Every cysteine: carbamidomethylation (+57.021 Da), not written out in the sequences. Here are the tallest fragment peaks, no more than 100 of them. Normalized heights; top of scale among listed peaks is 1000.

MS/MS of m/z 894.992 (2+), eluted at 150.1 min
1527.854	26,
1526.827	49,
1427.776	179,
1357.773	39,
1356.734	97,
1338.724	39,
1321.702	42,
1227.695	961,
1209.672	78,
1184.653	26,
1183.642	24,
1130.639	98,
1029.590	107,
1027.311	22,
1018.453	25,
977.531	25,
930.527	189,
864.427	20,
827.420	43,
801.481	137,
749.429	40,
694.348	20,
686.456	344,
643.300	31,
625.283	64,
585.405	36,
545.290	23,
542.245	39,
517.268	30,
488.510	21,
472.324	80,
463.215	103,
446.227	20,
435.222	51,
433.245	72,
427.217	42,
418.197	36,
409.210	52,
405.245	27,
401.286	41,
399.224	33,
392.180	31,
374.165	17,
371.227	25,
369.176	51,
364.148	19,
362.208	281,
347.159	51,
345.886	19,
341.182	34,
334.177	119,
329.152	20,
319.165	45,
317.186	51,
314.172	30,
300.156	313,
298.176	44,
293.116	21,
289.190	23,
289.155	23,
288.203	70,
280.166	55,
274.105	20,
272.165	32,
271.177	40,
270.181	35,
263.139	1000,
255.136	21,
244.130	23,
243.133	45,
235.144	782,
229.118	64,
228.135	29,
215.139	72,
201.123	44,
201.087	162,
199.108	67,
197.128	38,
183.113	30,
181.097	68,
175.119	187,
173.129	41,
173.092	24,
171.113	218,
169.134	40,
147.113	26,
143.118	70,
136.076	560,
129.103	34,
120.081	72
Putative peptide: VYVAEPTVEDTIAILR
Confidence: 0.99
Also possible: none
Modifications: none; Formula: C81H133N19O26; Calculated monoisotopic mass: 1787.9669 Da; Bonds covered: 14 of 15; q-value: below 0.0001; Protein: Chaperone protein ClpB (clpB, B4EUX6); Species: Proteus mirabilis; Precursor neutral mass: 1787.969 Da
Labelled peaks: 136.076 -> immonium Y, 143.118 -> internal VA-CO, 171.113 -> internal VA, 173.092 -> internal AE-CO, 173.129 -> internal TV-CO, 175.119 -> y1, 181.097 -> internal PT-H2O, 183.113 -> internal TV-H2O, 197.128 -> internal TI-H2O, 199.108 -> internal PT, 201.087 -> internal AE, 201.123 -> internal TV, 215.139 -> internal TI, 229.118 -> internal VE, 235.144 -> a2, 263.139 -> b2, 271.177 -> y2-NH3, 280.166 -> internal PTV-H2O, 288.203 -> y2, 298.176 -> internal PTV, 300.156 -> internal VAE, 334.177 -> internal YVA, 362.208 -> b3, 401.286 -> y3, 427.217 -> internal EPTV, 433.245 -> b4, 463.215 -> internal YVAE, 472.324 -> y4, 542.245 -> internal PTVED, 585.405 -> y5, 686.456 -> y6, 801.481 -> y7, 930.527 -> y8, 1029.590 -> y9, 1130.639 -> y10, 1209.672 -> y11-H2O, 1227.695 -> y11, 1338.724 -> y12-H2O, 1356.734 -> y12, 1427.776 -> y13, 1526.827 -> y14

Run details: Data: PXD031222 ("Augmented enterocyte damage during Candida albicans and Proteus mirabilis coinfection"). Species listed for the study: Candida albicans and Proteus mirabilis HI4320. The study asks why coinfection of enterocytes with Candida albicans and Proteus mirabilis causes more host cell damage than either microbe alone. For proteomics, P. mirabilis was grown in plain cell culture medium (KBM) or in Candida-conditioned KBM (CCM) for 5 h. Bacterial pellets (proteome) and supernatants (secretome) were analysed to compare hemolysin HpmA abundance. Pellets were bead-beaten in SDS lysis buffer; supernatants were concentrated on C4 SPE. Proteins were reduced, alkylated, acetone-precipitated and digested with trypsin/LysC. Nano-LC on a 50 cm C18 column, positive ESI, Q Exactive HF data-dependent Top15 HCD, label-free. The sample: strain: HI4320; medium: KBM cell culture medium; treatment: none (unconditioned medium); time: 5 h. Cleavage enzyme: trypsin. The mass spectrometer was Q Exactive HF.